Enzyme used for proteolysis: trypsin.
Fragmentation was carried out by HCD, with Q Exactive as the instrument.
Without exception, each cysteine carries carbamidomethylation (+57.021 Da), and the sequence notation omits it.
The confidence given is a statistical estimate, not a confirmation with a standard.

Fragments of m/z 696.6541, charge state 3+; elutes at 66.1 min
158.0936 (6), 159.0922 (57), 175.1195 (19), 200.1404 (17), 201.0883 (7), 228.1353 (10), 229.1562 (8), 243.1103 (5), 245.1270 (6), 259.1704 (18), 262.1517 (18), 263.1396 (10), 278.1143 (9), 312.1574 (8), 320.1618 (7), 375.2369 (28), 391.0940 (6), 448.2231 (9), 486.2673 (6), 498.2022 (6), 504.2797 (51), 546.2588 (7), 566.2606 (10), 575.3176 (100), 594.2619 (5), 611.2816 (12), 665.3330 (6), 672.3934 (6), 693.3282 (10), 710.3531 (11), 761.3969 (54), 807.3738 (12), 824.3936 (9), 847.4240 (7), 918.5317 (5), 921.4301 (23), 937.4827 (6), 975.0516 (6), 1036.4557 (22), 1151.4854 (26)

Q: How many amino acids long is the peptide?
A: A total of 17 residues.

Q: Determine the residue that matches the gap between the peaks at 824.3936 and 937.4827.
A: The observed gap, 113.0891, agrees with the residue mass of leucine or isoleucine (L/I), 113.0841.

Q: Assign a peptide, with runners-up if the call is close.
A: LGYNYVNIDDCWAEISR (99%)

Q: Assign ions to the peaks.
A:
158.0936 y1-NH3
159.0922 imm(W)
175.1195 y1
200.1404 internal-NI-CO
201.0883 internal-AE
228.1353 internal-NI
245.1270 y2-NH3
262.1517 y2
263.1396 internal-YV
278.1143 internal-YN
375.2369 y3
391.0940 internal-DDC
448.2231 b4
486.2673 y4-H2O
498.2022 internal-GYNY
504.2797 y4
575.3176 y5
594.2619 b5-NH3
611.2816 b5
693.3282 b6-NH3
710.3531 b6
761.3969 y6
807.3738 b7-NH3
824.3936 b7
921.4301 y7
937.4827 b8
1036.4557 y8
1151.4854 y9